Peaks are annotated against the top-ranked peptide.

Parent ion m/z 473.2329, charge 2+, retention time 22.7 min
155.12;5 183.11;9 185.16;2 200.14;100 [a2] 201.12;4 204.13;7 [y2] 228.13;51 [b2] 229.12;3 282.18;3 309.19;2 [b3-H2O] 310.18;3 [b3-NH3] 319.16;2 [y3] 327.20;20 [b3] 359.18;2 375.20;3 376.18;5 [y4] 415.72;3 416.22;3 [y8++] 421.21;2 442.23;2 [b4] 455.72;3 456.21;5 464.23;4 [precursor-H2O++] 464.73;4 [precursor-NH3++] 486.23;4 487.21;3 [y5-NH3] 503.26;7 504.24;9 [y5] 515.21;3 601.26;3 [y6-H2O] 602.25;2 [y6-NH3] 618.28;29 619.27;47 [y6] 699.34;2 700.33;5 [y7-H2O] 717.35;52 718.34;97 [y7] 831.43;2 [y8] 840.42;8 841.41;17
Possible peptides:
* NLVDQGN[+0.9840]GK [90%]
Modifications: deamidation on N7
Elemental formula: C38H64N12O16
Calculated mass: 944.4563 Da
Bonds covered: 7 of 8
Protein: Cysteine dioxygenase type 1 (CDO1, Q16878)
Neutral mass: 944.451 Da

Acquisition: The sample analysed here came from Homo sapiens. Digestion: trypsin. Precursor fragmentation: HCD.